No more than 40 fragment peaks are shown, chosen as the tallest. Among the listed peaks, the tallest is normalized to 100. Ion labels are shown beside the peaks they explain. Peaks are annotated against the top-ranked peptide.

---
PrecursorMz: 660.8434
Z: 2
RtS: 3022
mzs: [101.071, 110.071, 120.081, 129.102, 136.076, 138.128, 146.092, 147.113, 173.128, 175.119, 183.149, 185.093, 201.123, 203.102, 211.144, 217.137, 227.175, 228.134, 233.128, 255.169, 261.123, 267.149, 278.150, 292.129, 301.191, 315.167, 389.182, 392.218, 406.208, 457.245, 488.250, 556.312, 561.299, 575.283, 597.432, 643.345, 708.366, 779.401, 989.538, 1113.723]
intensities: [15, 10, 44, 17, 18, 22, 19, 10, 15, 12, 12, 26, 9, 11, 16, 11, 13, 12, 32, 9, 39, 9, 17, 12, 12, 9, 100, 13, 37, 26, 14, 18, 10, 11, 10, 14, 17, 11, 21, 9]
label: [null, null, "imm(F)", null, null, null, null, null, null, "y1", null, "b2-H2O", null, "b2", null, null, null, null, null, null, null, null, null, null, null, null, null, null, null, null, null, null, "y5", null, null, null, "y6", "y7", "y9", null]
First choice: TTEPLAFASLDR [very strong]
Elemental formula: C58H93N15O20 | Species: Mycobacterium tuberculosis | Specificity: one end was not made by the enzyme

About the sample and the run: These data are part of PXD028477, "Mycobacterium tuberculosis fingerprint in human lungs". Species listed for the study: Homo sapiens and Mycobacterium tuberculosis H37Rv. Sample conditions: material: exhaled breath condensate; extract: total protein, trypsin digest. Digestion protease: trypsin. Instrument | Q Exactive HF-X.